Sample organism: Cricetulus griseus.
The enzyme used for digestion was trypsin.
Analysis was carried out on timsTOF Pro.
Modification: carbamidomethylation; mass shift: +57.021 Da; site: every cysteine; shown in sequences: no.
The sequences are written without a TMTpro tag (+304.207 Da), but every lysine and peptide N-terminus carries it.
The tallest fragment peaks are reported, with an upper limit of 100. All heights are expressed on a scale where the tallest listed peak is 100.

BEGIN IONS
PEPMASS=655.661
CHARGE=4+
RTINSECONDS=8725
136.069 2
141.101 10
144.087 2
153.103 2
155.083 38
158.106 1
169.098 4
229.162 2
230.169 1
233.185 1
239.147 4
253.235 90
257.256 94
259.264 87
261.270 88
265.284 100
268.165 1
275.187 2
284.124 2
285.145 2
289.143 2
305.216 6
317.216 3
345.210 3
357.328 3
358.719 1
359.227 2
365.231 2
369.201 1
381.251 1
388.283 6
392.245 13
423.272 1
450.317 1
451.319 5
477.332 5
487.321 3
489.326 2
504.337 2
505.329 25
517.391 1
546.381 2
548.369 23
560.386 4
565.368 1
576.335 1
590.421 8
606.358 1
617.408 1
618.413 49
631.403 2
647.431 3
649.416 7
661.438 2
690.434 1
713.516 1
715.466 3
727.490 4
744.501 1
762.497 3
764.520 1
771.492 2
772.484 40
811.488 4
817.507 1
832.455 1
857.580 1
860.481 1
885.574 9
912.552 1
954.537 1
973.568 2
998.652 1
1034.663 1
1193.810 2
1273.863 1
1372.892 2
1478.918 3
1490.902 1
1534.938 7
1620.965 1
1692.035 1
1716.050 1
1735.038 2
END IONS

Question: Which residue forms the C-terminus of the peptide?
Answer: Lysine, written K.

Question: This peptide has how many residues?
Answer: Residues: 17.

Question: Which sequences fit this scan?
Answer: SLLPGLLSGPADKLTPK
Chance of being right: 0.99
Next best: none

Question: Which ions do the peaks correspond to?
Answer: y1 451.32; y2 548.37; y3 649.42; y4 762.50; y9 1534.94; y10++ 811.49; y11 1735.04; b1 392.25; b2 505.33; b3 618.41; b4 715.47; b5 772.48; b6 885.57; b7 998.65; y3-H2O 631.40; b2-H2O 487.32; a2 477.33; a3 590.42; a6 857.58; LPG internal 268.17; PAD internal 284.12; LLPG internal 381.25

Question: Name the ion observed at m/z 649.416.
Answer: At m/z 649.416: y3, corresponding to the last 3 residues (TPK), charge 1+.

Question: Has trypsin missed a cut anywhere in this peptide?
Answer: Yes, 1; the enzyme did not cut after K13.

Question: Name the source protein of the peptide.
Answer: Enhancer of mRNA-decapping protein 4 (Edc4, A0A9J7FMR8), residues 697 to 713.